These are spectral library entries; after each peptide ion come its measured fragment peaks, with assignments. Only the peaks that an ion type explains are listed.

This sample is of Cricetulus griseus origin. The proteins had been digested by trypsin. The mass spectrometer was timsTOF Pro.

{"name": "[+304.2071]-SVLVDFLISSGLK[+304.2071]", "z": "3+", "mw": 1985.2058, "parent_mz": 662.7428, "peaks": [[120.082,100,"F immonium"],[305.215,5,"cleaved tag"],[392.243,4,"b1"],[451.319,23,"y1"],[463.318,2,"a2"],[491.314,29,"b2"],[564.399,9,"y2"],[576.402,3,"a3"],[604.395,45,"b3"],[621.423,12,"y3"],[703.464,16,"b4"],[708.455,17,"y4"],[795.486,24,"y5"],[800.477,2,"b5-H2O"],[818.491,95,"b5"],[908.561,3,"y6"],[937.563,6,"a6"],[965.565,30,"b6"],[1078.643,4,"b7"]]}
How sure: 99%